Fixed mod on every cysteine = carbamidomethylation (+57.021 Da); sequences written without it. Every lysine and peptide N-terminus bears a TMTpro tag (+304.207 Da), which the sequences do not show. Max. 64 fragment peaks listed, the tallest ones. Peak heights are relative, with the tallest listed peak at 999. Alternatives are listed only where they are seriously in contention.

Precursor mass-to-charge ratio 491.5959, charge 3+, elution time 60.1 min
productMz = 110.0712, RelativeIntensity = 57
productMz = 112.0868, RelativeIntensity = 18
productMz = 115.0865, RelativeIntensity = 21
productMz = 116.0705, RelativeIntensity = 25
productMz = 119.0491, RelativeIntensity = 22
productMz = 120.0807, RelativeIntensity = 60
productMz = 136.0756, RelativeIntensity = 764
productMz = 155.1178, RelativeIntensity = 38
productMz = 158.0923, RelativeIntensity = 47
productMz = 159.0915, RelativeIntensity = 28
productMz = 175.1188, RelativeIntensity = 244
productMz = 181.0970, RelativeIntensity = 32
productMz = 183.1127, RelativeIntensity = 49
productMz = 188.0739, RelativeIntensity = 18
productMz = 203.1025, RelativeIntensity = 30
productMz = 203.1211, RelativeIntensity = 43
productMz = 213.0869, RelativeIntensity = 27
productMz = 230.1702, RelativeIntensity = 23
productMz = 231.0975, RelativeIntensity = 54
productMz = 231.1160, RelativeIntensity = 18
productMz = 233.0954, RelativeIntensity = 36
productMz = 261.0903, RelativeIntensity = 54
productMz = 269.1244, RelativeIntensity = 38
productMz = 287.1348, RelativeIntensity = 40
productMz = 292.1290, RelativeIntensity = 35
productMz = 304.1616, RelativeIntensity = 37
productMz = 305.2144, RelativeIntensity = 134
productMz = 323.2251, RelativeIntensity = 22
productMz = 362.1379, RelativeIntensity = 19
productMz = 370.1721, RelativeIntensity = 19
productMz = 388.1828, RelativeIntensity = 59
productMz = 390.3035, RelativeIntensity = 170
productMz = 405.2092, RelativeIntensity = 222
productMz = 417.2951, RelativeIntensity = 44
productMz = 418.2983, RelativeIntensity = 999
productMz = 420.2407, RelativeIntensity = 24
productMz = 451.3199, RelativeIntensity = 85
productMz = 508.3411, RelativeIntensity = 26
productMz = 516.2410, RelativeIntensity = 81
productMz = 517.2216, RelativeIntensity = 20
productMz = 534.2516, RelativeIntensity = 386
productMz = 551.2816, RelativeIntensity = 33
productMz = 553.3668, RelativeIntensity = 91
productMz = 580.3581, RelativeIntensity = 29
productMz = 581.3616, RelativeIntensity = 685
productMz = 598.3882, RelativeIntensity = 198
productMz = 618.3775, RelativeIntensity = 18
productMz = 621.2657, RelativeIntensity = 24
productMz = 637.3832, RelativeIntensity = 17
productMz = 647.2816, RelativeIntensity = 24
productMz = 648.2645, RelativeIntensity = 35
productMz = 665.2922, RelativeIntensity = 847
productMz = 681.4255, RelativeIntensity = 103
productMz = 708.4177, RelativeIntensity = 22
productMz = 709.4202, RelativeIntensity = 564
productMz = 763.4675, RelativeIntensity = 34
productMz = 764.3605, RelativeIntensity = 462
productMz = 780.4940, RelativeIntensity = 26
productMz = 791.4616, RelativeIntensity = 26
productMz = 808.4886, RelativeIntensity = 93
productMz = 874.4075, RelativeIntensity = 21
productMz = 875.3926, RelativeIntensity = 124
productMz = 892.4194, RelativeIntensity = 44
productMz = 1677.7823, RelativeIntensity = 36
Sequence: LYQVMETER [high]
Modifications: only the fixed ones
Calculated monoisotopic mass: 1471.7666 Da
Error: -0.5 ppm
Share of listed intensity explained: 87%
Cleavages seen: 8 of 8
Source protein: Serine/threonine-protein kinase SIK3 (Sik3, M0RD40)
Protein positions: 128-136
Residues the ladder does not order: none
Peak assignments:
175.1188: y1
304.1616: y2
405.2092: y3
534.2516: y4
665.2922: y5
764.3605: y6
892.4194: y7
418.2983: b1
581.3616: b2
709.4202: b3
808.4886: b4
158.0923: y1-NH3
287.1348: y2-NH3
388.1828: y3-NH3
516.2410: y4-H2O
517.2216: y4-NH3
647.2816: y5-H2O
648.2645: y5-NH3
874.4075: y7-H2O
875.3926: y7-NH3
791.4616: b4-NH3
390.3035: a1
553.3668: a2
681.4255: a3
780.4940: a4
203.1025: int ET-CO
203.1211: int VM-CO
213.0869: int ET-H2O
231.0975: int ET
231.1160: int VM
233.0954: int ME-CO
261.0903: int ME
292.1290: int YQ
362.1379: int MET
112.0868: imm(R-NH3)
136.0756: imm(Y)
305.2144: intact tag

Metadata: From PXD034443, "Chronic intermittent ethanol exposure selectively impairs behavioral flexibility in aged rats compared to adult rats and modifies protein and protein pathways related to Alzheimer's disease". Source organism: Rattus norvegicus. The sample: material: hippocampus; time: aged (70 weeks old at start); tmt mix: ethanol gavage and water gavage rats; fraction: 1. Protease used: trypsin. MS used: Q Exactive HF.